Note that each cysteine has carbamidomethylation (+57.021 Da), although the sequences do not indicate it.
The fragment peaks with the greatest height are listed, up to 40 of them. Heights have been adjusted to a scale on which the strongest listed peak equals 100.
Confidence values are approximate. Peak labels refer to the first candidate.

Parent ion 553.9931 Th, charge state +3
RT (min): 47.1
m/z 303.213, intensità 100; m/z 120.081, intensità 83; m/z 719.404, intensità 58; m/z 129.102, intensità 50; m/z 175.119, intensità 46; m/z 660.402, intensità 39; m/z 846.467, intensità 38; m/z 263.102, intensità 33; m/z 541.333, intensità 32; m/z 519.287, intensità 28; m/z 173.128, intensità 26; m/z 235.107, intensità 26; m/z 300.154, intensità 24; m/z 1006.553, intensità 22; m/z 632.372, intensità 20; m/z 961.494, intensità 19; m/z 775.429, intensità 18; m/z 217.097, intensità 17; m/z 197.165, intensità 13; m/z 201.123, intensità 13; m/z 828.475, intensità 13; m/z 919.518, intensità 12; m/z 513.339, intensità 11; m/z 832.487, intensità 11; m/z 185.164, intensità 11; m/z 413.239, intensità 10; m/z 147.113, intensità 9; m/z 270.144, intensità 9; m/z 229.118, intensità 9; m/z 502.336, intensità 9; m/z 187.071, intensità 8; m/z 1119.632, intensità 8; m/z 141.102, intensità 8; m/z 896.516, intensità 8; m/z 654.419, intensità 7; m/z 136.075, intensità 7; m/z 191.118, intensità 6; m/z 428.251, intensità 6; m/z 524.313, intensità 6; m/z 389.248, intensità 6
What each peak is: y(1) (175.119), y(2) (303.213), y(4) (519.287), y(5) (632.372), y(6) (719.404), y(7) (832.487), y(8) (919.518), y(9) (1006.553), y(10) (1119.632), b(4) (428.251), b(5) (541.333), b(6) (654.419), b(8) (828.475), a(5) (513.339), int. IS-CO (173.128), int. DA (187.071), int. IS (201.123), int. ID (229.118), int. IDA (300.154), int. IDAI (413.239)
Best hit: KIDAIISSLSITDKR
Match confidence: 99%
Competing matches: nothing close
Chemical formula: C72H130N20O24
Precursor mass error: +0.5 ppm
Share of listed intensity explained: 53%
From protein: Lysine/arginine/ornithine-binding periplasmic protein (argT, P09551)
Location: 85-99
Species: Escherichia coli
Neutral mass: 1658.957 Da
Residues whose order the peaks leave open: K1-A4, T12-D13
Further peaks fit a co-eluting peptide: FDADGTLTLR, 2+, precursor 554.79. Ions: b(2) (263.102), y(3) (389.248), y(4) (502.336), y(6) (660.402), y(7) (775.429), y(8) (846.467), y(9) (961.494)

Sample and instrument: Sample: Escherichia coli. Cleaved with trypsin. Run on Q Exactive, fragmented with HCD.